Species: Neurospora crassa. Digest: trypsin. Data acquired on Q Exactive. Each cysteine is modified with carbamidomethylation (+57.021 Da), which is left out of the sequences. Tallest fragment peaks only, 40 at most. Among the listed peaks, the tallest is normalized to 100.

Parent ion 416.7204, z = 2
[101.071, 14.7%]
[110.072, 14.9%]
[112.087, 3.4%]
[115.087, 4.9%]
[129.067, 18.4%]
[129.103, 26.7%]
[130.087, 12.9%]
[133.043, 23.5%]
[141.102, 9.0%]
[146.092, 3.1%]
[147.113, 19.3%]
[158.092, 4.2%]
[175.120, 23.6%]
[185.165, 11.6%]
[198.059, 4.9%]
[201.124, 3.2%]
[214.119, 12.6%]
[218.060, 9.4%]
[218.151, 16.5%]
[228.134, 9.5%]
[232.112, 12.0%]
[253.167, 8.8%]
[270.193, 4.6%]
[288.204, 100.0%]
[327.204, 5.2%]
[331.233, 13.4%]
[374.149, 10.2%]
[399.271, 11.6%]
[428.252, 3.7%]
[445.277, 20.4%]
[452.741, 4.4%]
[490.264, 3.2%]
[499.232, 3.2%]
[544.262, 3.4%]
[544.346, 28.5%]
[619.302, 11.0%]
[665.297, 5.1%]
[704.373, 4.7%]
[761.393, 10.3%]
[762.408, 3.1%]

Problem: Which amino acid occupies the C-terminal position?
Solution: That is lysine (K).

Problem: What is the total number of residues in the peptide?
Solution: It has 8 residues.

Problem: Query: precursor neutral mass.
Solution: Mass (neutral) 831.426 Da, computed as (m/z − 1.00728) × 2.

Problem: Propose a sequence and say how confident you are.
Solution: AGCVNLAK (99%)

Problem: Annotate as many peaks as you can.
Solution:
- 544.35: y5
- 129.10: y1-H2O
- 133.04: immonium C(cam)
- 445.28: y4
- 147.11: y1
- 129.07: b2
- 218.15: y2
- 101.07: a2
- 331.23: y3
- 130.09: y1-NH3
- 761.39: y7
- 374.15: int(CVN)
- 327.20: int(VNL)
- 704.37: y6
- 428.25: y4-NH3
- 201.12: y2-NH3